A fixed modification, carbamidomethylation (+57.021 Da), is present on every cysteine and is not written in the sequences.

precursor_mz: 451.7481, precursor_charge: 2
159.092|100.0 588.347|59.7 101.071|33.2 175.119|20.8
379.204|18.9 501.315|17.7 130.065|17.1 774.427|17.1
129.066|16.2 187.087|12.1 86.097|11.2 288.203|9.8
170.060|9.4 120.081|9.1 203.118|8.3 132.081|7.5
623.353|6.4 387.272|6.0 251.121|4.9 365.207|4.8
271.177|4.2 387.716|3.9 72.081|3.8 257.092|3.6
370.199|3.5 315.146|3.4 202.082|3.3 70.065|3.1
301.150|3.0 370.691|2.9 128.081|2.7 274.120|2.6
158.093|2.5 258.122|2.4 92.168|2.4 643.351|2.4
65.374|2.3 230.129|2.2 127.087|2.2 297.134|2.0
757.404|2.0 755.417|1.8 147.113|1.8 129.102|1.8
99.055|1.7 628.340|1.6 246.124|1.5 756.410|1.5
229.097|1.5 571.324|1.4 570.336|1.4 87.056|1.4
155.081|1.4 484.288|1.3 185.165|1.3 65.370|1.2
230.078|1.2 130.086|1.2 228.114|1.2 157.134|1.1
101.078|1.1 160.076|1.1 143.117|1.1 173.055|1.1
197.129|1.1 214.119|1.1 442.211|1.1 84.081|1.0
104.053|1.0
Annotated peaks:
  175.119 y1
  288.203 y2
  387.272 y3
  501.315 y4
  588.347 y5
  774.427 y6
  387.716 y6²⁺
  129.066 b2
  315.146 b3
  158.093 y1-NH3
  271.177 y2-NH3
  484.288 y4-NH3
  570.336 y5-H2O
  571.324 y5-NH3
  756.410 y6-H2O
  757.404 y6-NH3
  379.204 y6-NH3²⁺
  297.134 b3-H2O
  101.071 a2
  202.082 internal SN
  214.119 internal NV
  230.129 internal AW-CO
  246.124 internal WS-CO
  258.122 internal AW
  274.120 internal WS
  301.150 internal SNV
  72.081 imm V
  86.097 imm L/I
  87.056 imm N
  159.092 imm W
ID: GAWSNVLR, probability 99%
Modified residues: none
Chemical formula: C40H63N13O11
Error: +5.1 ppm
Explained intensity: 73%

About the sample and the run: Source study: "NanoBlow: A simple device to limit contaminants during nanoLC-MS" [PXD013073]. This sample is of Mus musculus origin. Sample conditions: material: brain tryptic digest; dose: 500 ng peptide injected. Protease: trypsin. These are HCD spectra acquired on Q Exactive.